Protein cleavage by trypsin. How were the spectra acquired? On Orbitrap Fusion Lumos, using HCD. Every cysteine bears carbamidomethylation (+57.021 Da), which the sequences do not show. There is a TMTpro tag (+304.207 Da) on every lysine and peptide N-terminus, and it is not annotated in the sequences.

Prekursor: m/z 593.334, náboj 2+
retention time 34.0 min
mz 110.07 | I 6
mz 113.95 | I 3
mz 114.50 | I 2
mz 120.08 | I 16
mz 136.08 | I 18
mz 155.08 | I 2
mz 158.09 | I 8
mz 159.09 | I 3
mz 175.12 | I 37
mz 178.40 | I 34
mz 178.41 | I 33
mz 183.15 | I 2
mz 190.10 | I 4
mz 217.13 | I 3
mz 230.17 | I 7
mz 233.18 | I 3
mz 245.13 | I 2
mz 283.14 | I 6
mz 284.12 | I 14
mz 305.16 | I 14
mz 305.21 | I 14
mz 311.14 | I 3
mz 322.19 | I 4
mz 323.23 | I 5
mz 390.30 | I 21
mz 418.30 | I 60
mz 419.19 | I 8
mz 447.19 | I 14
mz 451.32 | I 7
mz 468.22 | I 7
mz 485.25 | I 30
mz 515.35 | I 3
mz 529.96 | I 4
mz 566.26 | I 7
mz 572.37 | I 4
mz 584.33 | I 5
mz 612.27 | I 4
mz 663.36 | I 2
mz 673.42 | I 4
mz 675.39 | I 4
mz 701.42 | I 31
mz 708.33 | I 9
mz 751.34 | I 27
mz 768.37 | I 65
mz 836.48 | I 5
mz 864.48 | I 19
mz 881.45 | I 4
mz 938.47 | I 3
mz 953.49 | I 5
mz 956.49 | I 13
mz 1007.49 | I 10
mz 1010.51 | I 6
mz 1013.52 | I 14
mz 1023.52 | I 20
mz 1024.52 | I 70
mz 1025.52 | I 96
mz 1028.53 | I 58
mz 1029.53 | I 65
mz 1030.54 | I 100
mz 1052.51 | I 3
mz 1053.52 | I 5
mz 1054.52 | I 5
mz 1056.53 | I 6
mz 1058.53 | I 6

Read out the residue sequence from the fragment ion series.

Since the precursor at m/z 593.334 has charge 2+, its neutral mass is 1184.653 Da.

We read the y series from the C-terminus, starting from water plus a proton (19.018):
y1 175.12: +156.10 = R
y2 322.19: +147.07 = F
y3 485.25: +163.06 = Y
y 768.37: +283.12 = a gap that may be P + W (this step gives no order)
The last y ion falls 417.29 short of MH+, which corresponds to L/I with the terminal +304.21

b fragments, read from the N-terminus, starting with one proton (1.007):
b1 418.30: +417.29 = L/I with the terminal +304.21
b2 515.35: +97.05 = P
b3 572.37: +57.02 = G
b4 701.42: +129.05 = E
b5 864.48: +163.06 = Y
Gap between the last b ion and the whole peptide (MH+, less water): 303.17 = a gap that may be F + R (this step gives no order)

So the match is LPGEYFR, and its mass works out to 1184.651 Da. The steps do not tell L from I, so the letters chosen there are not shown by the ladders.

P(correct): 99%
Assignments:
* 120.08 = immonium F
* 136.08 = immonium Y
* 158.09 = y1-NH3
* 175.12 = y1
* 284.12 = PGE internal
* 305.16 = y2-NH3
* 305.21 = cleaved tag
* 322.19 = y2
* 390.30 = a1
* 418.30 = b1
* 447.19 = PGEY internal
* 468.22 = y3-NH3
* 485.25 = y3
* 515.35 = b2
* 572.37 = b3
* 584.33 = parent-H2O^2
* 673.42 = a4
* 701.42 = b4
* 751.34 = y6-NH3
* 768.37 = y6
* 836.48 = a5
* 864.48 = b5